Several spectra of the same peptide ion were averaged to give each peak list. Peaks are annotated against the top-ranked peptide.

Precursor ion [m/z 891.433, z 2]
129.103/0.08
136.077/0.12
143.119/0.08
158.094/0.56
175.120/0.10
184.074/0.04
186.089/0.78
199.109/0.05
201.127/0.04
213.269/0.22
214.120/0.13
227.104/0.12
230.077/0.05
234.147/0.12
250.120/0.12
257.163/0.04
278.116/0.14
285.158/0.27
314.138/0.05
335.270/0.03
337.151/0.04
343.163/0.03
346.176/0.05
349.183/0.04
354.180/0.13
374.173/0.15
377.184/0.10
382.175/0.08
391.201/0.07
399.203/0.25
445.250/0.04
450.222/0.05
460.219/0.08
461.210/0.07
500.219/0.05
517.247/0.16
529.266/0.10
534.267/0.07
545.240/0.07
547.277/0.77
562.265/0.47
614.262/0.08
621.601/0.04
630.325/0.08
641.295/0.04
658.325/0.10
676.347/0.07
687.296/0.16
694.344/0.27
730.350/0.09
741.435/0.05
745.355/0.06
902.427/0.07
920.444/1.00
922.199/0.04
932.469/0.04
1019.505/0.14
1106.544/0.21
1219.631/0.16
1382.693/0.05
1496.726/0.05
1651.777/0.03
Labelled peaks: 129.103 -> y1-H2O, 136.077 -> imm Y, 199.109 -> internal PT, 201.127 -> internal LS, 214.120 -> internal VN, 227.104 -> internal PE, 234.147 -> y2, 250.120 -> internal NY-CO, 278.116 -> internal NY, 285.158 -> internal AVN, 314.138 -> internal PTD, 346.176 -> internal FPT, 374.173 -> internal PEF, 377.184 -> internal VNY, 382.175 -> b4-H2O, 391.201 -> internal NYL, 450.222 -> y4, 461.210 -> internal FPTD, 529.266 -> y5-H2O, 545.240 -> b5-H2O, 547.277 -> y5, 658.325 -> b6-H2O, 687.296 -> internal PEFPTD, 694.344 -> y6, 745.355 -> b7-H2O, 902.427 -> y8-H2O, 920.444 -> y8, 1019.505 -> y9, 1106.544 -> y10, 1219.631 -> y11, 1382.693 -> y12, 1496.726 -> y13
Peptide: [Carboxymethyl]-GAVNYLSVPEFPTDSK (confidence 99%)
Modifications: carboxymethylation on the N-terminus
Intensity explained: 57%
Bonds covered: 10 of 15
Stretches of unproven order: G1-V3, P9-E10, T13-D14, S15-K16

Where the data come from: This one is from Escherichia coli. Fragmented by HCD.